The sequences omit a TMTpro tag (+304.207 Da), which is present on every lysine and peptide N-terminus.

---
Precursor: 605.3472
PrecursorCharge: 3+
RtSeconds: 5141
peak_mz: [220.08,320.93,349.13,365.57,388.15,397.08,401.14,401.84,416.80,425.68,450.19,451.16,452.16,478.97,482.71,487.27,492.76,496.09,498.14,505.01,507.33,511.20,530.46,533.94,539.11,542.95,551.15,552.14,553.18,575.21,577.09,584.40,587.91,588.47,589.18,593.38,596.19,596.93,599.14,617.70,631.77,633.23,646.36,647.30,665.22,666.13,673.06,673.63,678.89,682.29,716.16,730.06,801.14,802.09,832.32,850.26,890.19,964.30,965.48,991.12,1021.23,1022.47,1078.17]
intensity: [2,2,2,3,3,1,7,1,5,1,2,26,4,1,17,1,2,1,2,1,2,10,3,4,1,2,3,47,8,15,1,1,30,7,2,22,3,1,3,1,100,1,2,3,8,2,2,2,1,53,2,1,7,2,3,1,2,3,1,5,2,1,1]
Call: EAPQAYGQLTK
Conf.: near certain, 99%
Modified residues: only the fixed ones
Formula: C69[13C]14H134N16[15N]4O24
Precursor error: -1.8 ppm
Explained intensity: 70%
Bond coverage: 6 of 10
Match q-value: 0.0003
Stretches of unproven order: E1-A5
Matched peaks: 401.14 [b5(2+)], 451.16 [y1], 452.16 [y1 M+1], 482.71 [b6(2+)], 498.14 [y6-H2O(2+)], 507.33 [y6(2+)], 511.20 [b7(2+)], 552.14 [y2], 553.18 [y2 M+1], 575.21 [b8(2+)], 631.77 [b9(2+)], 647.30 [y3-H2O], 665.22 [y3], 666.13 [y3 M+1], 682.29 [b10(2+)], 801.14 [b5], 802.09 [b5 M+1], 832.32 [y5-H2O], 964.30 [b6], 965.48 [b6 M+1]

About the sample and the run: The sample was taken from Bacillus phage SPO1. Infected lysate plus ligand (200 µM) heated 48–58 °C; soluble fraction reduced, alkylated, precipitated, trypsin/LysC digested, TMTpro 16-plex labelled, pooled, high-pH fractionated (6); Orbitrap Eclipse with FAIMS, 180-min nanoLC, SPS-MS3 quantification. Recorded for this sample: material: phage-infected cell lysate; extract: soluble protein after heat treatment (PISA); multiplexed conditions: buffer control, 3′3′-cGAMP 200 µM, 3′3′-cGG 200 µM; heat gradient 48–58 °C. For digestion, trypsin was used. Run on Orbitrap Eclipse, fragmented with CID. Expect fragment mass errors of up to 0.5 m/z.